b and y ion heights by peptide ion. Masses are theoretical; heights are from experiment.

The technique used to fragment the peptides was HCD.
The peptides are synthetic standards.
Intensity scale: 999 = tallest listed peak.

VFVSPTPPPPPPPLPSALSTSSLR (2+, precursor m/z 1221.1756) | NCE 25
175.119 16 y(1)
375.235 10 y(3)
530.297 204 b(5)
563.315 8 y(5)
650.347 12 y(6)
663.375 23 y(13)^2+
711.901 16 y(14)^2+
728.398 326 b(7)
760.428 253 y(15)^2+
808.954 82 y(16)^2+
825.451 54 b(8)
857.480 999 y(17)^2+
906.007 37 y(18)^2+
922.503 41 b(9)
956.531 136 y(19)^2+
1018.553 45 y(10)
1019.556 61 b(10)
1116.609 18 b(11)
1325.742 40 y(13)
1422.795 50 y(14)
1423.798 47 b(14)
1519.848 67 y(15)
1520.851 39 b(15)
1616.901 89 y(16)
1713.953 236 y(17)
1912.054 66 y(19)

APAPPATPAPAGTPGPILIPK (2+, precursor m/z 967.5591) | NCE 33
147.113 254 y(1)
169.097 168 b(2)
244.166 999 y(2)
337.187 139 b(4)
357.250 107 y(3)
505.277 147 b(6)
606.325 291 b(7)
774.414 130 b(9)
834.545 183 y(8)
847.996 582 y(18)^2+
1100.573 495 b(13)
1160.704 175 y(12)
1254.648 127 b(15)
1328.794 461 y(14)

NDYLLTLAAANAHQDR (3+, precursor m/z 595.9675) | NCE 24
175.119 83 y(1)
230.077 496 b(2)
290.146 35 y(2)
393.140 797 b(3)
406.194 51 y(7)^2+
418.204 74 y(3)
441.712 135 y(8)^2+
477.231 303 y(9)^2+
506.225 159 b(4)
533.773 255 y(10)^2+
555.263 113 y(4)
584.297 804 y(11)^2+
619.309 62 b(5)
626.300 64 y(5)
640.839 999 y(12)^2+
697.381 557 y(13)^2+
720.356 27 b(6)
740.343 115 y(6)
778.913 420 y(14)^2+
811.381 191 y(7)
836.426 70 y(15)^2+
882.418 193 y(8)
953.455 201 y(9)
1066.539 84 y(10)
1167.587 49 y(11)

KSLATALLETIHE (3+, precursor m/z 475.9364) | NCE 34
148.060 31 y(1)
216.134 11 b(2)
250.129 16 y(4)^2+
251.155 67 b(5)^2+
285.119 999 y(2)
286.674 10 b(6)^2+
314.650 2 y(5)^2+
329.218 39 b(3)
343.216 9 b(7)^2+
371.193 45 y(6)^2+
398.203 122 y(3)
399.758 1 b(8)^2+
400.255 61 b(4)
427.735 6 y(7)^2+
499.251 217 y(4)
501.303 75 b(5)
572.340 468 b(6)
628.294 321 y(5)
685.424 310 b(7)
741.378 187 y(6)
798.508 30 b(8)
854.462 19 y(7)
925.499 3 y(8)
927.551 4 b(9)